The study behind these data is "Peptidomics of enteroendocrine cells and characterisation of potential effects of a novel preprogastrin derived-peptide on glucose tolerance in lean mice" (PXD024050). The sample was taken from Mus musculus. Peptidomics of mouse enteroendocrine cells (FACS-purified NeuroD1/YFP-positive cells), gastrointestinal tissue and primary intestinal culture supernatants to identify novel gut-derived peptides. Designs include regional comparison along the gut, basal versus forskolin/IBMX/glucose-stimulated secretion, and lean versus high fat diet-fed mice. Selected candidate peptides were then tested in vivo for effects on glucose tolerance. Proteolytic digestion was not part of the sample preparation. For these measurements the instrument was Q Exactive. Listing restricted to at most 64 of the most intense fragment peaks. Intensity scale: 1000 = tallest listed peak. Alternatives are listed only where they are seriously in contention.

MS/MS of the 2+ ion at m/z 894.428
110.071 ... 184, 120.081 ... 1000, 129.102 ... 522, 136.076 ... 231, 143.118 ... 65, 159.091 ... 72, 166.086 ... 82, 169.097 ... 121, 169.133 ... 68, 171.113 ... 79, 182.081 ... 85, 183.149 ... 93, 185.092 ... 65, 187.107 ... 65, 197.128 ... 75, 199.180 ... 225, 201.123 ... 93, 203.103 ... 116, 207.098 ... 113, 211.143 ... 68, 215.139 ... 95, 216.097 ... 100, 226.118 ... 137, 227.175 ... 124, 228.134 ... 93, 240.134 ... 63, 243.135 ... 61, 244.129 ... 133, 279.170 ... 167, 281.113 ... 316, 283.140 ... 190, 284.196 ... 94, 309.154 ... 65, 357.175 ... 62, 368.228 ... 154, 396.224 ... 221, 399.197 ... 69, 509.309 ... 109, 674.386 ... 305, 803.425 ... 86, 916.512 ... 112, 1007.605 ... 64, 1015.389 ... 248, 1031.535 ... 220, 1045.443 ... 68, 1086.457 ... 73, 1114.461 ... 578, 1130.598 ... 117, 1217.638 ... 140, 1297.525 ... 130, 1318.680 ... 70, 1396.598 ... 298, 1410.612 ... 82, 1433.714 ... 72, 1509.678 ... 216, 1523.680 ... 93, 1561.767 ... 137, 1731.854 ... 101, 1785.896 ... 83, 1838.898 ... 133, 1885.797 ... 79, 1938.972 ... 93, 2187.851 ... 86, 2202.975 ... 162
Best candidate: SPDREDGEEVPAGGILF
Confidence: 90%
Elemental formula: C77H118N20O29 | Cleavages seen: 7 of 16 | Source protein: Synemin (Synm, Q70IV5) | Residues: 1049-1065 | Observed mass: 1786.841 Da
Fragment ions:
- imm(F), 120.081
- y1+, 166.086
- b2+, 185.092
- internal PAG, 226.118
- internal GGI, 228.134
- y2+, 279.170
- internal PAGG, 283.140
- internal GIL, 284.196
- internal PAGGI, 396.224
- internal PAGGIL, 509.309
- y7+, 674.386
- b9+, 1015.389
- y10+, 1031.535
- b10+, 1114.461
- b14+, 1396.598
- b15+, 1509.678